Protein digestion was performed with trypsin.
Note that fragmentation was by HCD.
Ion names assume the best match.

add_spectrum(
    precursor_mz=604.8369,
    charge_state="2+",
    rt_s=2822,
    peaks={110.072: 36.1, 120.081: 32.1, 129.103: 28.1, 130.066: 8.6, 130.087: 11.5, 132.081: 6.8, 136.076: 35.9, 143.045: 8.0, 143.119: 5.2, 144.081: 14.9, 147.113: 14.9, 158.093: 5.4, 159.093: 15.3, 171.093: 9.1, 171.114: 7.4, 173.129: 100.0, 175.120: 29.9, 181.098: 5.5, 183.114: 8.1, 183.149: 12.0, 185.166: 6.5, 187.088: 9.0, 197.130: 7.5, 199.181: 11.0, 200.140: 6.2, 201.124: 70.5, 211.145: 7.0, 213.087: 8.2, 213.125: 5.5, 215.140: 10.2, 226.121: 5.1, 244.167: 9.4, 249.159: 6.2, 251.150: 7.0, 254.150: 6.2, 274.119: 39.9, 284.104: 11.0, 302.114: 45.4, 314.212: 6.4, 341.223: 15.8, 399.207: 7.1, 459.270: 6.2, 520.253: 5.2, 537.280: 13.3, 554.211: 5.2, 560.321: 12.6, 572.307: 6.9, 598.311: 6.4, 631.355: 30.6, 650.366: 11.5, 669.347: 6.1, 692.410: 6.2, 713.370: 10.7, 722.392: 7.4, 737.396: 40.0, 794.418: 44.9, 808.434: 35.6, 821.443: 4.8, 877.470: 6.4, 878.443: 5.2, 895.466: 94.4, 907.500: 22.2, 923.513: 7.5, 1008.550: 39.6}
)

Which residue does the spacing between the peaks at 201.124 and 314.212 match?
The interval measures 113.088 and matches leucine or isoleucine (L/I), residue mass 113.084.

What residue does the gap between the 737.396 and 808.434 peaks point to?
With a residue mass of 71.037, alanine (A) matches the gap of 71.038.

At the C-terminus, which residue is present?
Arginine (R).

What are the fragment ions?
y1 +R 175.120, y4 +NTF 537.280, y5 +I 650.366, y6 +S 737.396, y7 +A 808.434, y8 +S 895.466, y9 +L 1008.550, b2 +SL 201.124, b3 +L 314.212, y1-NH3 158.093, y4-NH3 520.253, y8-NH3 878.443, b2-H2O 183.114, a2 173.129, immonium F 120.081

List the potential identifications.
SLLSASINTFR
Reliability: firm

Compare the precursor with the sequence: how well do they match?
The error is +2.6 ppm relative to the theoretical m/z of 604.8353.